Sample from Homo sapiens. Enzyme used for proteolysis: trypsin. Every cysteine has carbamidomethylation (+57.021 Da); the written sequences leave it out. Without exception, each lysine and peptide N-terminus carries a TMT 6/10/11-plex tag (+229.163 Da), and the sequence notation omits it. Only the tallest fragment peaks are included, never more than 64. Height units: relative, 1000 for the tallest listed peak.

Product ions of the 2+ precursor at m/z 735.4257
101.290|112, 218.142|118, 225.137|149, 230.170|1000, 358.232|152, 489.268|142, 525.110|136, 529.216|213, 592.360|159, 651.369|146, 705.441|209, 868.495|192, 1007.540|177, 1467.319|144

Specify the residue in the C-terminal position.
Lysine [K].

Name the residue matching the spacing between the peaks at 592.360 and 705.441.
The interval measures 113.081 and matches leucine or isoleucine (L/I), residue mass 113.084.

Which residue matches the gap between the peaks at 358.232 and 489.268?
It works out to 131.036, which fits methionine (M) (residue mass 131.040).

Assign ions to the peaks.
592.360,y3
705.441,y4
868.495,y5
358.232,b2
489.268,b3
1007.540,b7
230.170,tag ion

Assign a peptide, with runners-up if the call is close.
AGMLYLESK
Confidence: near certain
Other candidates: none